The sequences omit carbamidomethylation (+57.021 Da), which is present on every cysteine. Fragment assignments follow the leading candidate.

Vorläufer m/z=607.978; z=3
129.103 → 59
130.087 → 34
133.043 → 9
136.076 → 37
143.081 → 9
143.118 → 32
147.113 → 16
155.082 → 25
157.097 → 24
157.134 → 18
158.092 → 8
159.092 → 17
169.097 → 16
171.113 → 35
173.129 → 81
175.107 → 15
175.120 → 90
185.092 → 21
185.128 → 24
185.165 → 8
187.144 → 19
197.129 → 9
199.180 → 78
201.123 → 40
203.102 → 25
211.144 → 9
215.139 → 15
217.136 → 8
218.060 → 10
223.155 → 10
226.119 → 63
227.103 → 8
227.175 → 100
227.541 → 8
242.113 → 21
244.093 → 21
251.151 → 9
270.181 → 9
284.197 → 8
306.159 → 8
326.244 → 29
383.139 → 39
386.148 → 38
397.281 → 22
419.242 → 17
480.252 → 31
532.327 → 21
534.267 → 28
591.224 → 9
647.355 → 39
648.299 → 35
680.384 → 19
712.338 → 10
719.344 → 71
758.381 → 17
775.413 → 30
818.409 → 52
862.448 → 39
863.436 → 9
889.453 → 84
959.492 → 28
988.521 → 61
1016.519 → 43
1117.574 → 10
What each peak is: {"158.092": "y1-NH3+", "175.107": "a2+", "175.120": "y1+", "185.092": "b2-H2O+", "203.102": "b2+", "242.113": "b3-H2O+", "306.159": "y2+", "419.242": "y3+", "480.252": "y8++", "532.327": "y4+", "647.355": "y5+", "758.381": "y6-NH3+", "775.413": "y6+", "862.448": "y7+", "959.492": "y8+", "1016.519": "y9+", "1117.574": "y10+"}
Rank 1: TTGIFNATGPSQDLLMR [0.99]
Mods: none; Theoretical neutral mass: 1820.9091 Da; Protein's organism: Myxococcus xanthus; Measured neutral mass: 1820.912 Da; Order not fixed by the main ion series: G3-A7
Probably co-isolated: LLVAVANPFDR [z=2] - b2+ 227.175, b3+ 326.244, b4+ 397.281, y4+ 534.267, y6+ 719.344, y8+ 889.453, y9+ 988.521

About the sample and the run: The specimen is from Myxococcus xanthus DK 1622. The sample: strain: DK1622 derivative. enzyme=trypsin. Run on Q Exactive.